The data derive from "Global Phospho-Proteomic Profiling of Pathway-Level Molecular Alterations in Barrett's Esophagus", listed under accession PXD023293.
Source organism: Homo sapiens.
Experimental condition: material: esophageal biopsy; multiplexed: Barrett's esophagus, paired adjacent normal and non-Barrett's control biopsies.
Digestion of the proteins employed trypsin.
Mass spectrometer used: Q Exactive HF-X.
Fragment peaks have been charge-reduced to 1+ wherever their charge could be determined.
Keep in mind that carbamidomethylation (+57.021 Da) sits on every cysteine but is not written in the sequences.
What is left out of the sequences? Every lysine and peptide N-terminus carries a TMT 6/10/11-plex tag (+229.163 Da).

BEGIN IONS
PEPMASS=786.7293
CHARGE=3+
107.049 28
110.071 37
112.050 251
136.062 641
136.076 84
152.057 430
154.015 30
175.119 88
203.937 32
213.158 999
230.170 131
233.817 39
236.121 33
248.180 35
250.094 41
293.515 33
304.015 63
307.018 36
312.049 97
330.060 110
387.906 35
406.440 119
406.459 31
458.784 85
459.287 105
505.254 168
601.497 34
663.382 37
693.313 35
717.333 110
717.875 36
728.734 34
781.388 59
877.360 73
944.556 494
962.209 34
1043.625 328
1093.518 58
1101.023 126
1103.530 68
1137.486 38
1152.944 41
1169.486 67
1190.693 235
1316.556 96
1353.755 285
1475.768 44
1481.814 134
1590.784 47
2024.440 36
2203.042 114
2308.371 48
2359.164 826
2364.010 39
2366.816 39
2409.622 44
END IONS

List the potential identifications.
#1 NKNEVFYQCPDQMAR: 0.99

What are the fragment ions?
imm. Y: 136.08
y1: 175.12
whole tag: 230.17
y4: 505.25
y6: 717.33
y7: 877.36
b4: 944.56
b5: 1043.63
b6: 1190.69
b7: 1353.76
b8: 1481.81

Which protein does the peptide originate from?
F-box only protein 3 (FBXO3, Q9UK99), residues 217 to 231.

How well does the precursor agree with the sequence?
Calculated m/z: 786.7293; error: -0.1 ppm.

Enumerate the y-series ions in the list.
y1, y4, y6 and y7.

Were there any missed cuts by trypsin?
Total missed: 1 (after K2).